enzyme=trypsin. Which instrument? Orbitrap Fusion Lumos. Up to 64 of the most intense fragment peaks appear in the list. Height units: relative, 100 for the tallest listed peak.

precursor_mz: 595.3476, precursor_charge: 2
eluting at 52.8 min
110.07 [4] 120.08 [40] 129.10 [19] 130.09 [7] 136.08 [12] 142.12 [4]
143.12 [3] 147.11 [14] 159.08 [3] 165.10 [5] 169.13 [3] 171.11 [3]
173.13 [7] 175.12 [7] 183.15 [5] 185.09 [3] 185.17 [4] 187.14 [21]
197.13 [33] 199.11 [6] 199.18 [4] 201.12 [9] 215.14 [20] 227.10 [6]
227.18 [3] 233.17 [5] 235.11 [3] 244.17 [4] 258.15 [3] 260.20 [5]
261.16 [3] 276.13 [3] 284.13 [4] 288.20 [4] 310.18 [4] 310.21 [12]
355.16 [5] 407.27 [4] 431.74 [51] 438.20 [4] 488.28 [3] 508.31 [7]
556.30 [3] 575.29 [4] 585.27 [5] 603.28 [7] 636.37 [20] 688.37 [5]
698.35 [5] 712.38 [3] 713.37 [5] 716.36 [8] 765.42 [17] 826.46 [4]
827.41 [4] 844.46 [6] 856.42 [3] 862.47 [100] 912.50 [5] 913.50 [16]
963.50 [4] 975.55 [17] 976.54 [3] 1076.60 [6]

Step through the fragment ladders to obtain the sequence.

The precursor appears at m/z 595.3476 with charge 2+; its neutral mass is 1188.681 Da.

Start at 19.018 (water plus a proton) and follow the y series from the C-terminus:
y1 147.11: +128.09 = K
y2 260.20: +113.09 = L/I
y3 407.27: +147.07 = F
y4 508.31: +101.04 = T
y(n) 636.37: +128.06 = perhaps Q, or A + G (order unknown)
y(n) 765.42: +129.05 = E
y(n) 862.47: +97.05 = P
y(n) 975.55: +113.08 = L/I
y(n) 1076.60: +101.05 = T
Remainder from the last y ion to MH+: 113.09 = L/I

From these steps alone: LTLPE{128.06}TFLK. Any L could be I.

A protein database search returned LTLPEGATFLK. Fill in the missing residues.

GA weighs 128.059, for the gap of 128.06.
The whole peptide comes to 1188.675 Da, against 1188.681 measured.

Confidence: 0.99
Assigned peaks:
ion	m/z
Imm-F	120.08
y1-H2O	129.10
y1-NH3	130.09
y1	147.11
a2	187.14
b2-H2O	197.13
int PE-CO	199.11
b2	215.14
int PE	227.10
int FL-CO	233.17
y2	260.20
int FL	261.16
int PEG	284.13
y6-NH3++	310.18
b3-H2O	310.21
int PEGA	355.16
y3	407.27
y8++	431.74
y9++	488.28
y4	508.31
int PEGATF	603.28
y6	636.37
y7	765.42
y8-H2O	844.46
y8	862.47
y9	975.55
y10	1076.60